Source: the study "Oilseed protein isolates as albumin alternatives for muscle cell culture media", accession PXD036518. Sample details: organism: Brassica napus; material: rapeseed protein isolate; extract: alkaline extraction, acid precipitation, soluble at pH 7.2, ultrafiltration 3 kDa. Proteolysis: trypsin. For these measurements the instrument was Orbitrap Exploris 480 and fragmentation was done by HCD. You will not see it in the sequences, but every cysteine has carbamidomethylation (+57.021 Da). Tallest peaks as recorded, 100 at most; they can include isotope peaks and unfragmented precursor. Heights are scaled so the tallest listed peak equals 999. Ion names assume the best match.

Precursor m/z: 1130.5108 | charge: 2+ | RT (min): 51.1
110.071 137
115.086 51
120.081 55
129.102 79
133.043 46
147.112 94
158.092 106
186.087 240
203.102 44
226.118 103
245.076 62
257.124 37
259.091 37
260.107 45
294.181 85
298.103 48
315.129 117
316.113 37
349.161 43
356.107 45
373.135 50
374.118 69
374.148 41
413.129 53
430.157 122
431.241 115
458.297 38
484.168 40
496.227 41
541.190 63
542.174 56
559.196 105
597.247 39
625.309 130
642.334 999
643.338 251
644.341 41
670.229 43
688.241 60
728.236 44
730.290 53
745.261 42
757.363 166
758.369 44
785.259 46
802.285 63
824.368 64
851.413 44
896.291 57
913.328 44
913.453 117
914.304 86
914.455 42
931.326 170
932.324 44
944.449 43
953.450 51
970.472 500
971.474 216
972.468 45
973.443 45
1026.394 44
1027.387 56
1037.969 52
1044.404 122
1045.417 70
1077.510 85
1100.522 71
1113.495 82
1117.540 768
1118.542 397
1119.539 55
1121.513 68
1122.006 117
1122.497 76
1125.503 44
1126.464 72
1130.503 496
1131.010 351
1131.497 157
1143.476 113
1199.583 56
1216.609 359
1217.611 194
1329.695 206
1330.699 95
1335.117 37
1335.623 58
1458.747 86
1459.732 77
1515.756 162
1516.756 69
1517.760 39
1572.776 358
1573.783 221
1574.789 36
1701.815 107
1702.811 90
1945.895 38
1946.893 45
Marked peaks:
110.071 → immonium H
120.081 → immonium F
129.102 → y1-H2O
147.112 → y1
158.092 → a2
186.087 → b2
245.076 → ED internal
259.091 → EE internal
294.181 → y2
298.103 → b3-NH3
315.129 → b3
316.113 → AED internal
349.161 → PNH internal
356.107 → EDE-H2O internal
373.135 → EEGG internal
374.118 → EDE internal
413.129 → b4-NH3
430.157 → b4
431.241 → y3
496.227 → PNHF internal
541.190 → b5-H2O
542.174 → b5-NH3
559.196 → b5
625.309 → y5-NH3
642.334 → y5
643.338 → y5 iso1
644.341 → y5 iso2
670.229 → b6-H2O
688.241 → b6
728.236 → b7-NH3
745.261 → b7
757.363 → y6
758.369 → y6 iso1
785.259 → b8-NH3
802.285 → b8
851.413 → y16^2
913.453 → y8
914.304 → b9-NH3
914.455 → y8 iso1
931.326 → b9
932.324 → b9 iso1
953.450 → y9-NH3
970.472 → y9
971.474 → y9 iso1
973.443 → y18^2
1026.394 → b10-H2O
1027.387 → b10-NH3
1037.969 → y19^2
1044.404 → b10
1100.522 → y10-NH3
1117.540 → y10
1118.542 → y10 iso1
1119.539 → y10 iso2
1121.513 → precursor-H2O^2
1122.006 → precursor-H2O^2 iso1
1130.503 → precursor^2
1131.010 → precursor^2 iso1
1143.476 → b11
1199.583 → y11-NH3
1216.609 → y11
1217.611 → y11 iso1
1329.695 → y12
1330.699 → y12 iso1
1458.747 → y13
1515.756 → y14
1516.756 → y14 iso1
1517.760 → y14 iso2
1572.776 → y15
1573.783 → y15 iso1
1574.789 → y15 iso2
1701.815 → y16
1702.811 → y16 iso1
1945.895 → y18
1946.893 → y18 iso1
Sequence: NAEDEEGGELVFGGVDPNHFK
Posterior probability: 99%
Modifications: none
Bond coverage: 17 of 20
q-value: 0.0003
Measured neutral mass: 2259.007 Da